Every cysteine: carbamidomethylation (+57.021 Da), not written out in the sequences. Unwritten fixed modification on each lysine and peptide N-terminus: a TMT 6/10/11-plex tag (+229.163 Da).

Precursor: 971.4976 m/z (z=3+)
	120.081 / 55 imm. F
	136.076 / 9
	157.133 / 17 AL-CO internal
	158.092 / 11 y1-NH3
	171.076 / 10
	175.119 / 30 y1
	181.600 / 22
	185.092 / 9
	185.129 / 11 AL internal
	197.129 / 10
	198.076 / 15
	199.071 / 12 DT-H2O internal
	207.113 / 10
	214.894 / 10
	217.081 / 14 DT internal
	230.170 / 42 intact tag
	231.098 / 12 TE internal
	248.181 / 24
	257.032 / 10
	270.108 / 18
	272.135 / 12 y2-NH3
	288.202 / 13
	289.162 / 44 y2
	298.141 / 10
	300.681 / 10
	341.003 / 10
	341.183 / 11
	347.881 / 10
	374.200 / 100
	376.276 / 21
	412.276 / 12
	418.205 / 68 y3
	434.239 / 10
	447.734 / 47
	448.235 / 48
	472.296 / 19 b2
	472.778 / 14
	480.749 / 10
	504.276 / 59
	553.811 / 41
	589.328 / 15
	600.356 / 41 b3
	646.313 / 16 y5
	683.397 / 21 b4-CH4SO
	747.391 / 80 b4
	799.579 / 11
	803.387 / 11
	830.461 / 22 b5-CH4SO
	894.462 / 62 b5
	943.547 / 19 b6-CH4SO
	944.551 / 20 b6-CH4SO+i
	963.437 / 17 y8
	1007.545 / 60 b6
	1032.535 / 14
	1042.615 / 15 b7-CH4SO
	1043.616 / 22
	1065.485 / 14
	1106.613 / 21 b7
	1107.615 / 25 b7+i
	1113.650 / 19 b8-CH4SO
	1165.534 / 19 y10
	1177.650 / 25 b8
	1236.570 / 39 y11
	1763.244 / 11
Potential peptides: {"LEQM[+15.9949]FLVALADTVATTSTELDENR": "high, 99%"}
PTMs: oxidation on M4
Share of listed intensity explained: 56%
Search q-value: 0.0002
Protein match: Dmx-like 2 (Dmxl2, F1M3W5)
Residues whose order the peaks leave open: L1-E2, L9-V13, S17-E19, L20-D21

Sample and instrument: The sample is from Rattus norvegicus. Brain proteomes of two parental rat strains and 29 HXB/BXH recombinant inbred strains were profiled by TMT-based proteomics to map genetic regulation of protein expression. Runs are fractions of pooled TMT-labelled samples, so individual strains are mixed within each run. Sample conditions: material: whole brain. Enzyme: trypsin. Acquisition: HCD on Orbitrap Fusion.